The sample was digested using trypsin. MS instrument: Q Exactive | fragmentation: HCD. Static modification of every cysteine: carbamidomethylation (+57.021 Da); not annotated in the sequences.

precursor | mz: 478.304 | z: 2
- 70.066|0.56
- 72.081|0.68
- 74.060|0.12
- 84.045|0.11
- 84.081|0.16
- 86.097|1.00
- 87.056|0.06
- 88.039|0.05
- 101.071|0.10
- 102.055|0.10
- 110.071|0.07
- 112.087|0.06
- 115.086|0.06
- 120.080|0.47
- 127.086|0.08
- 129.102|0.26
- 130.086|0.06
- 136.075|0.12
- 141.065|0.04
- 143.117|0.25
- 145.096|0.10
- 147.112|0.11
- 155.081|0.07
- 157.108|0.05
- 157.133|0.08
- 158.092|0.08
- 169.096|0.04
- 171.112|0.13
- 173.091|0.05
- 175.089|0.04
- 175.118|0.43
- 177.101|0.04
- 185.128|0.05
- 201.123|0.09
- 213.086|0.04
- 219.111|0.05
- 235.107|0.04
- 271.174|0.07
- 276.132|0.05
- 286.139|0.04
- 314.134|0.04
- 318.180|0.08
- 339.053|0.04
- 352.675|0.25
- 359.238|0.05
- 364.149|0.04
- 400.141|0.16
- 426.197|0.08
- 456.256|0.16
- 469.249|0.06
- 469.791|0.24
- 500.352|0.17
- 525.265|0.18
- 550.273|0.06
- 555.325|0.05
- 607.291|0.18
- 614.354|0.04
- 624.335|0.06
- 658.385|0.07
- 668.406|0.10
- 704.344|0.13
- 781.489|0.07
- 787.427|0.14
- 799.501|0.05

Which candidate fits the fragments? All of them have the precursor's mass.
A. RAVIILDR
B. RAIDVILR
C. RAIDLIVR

Result: B, RAIDVILR. Ion types: b and y; matched: 3 for A, 7 for B and 5 for C.

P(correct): 99%
Identified fragments: V immonium (72.08), L/I immonium (86.10), D immonium (88.04), R-NH3 immonium (112.09), y1-H2O (157.11), y1-NH3 (158.09), y1 (175.12), y2-NH3 (271.17), b4 (456.26), precursor-NH3++ (469.79), y4 (500.35), b5 (555.33), b6 (668.41), b7 (781.49), y7 (799.50)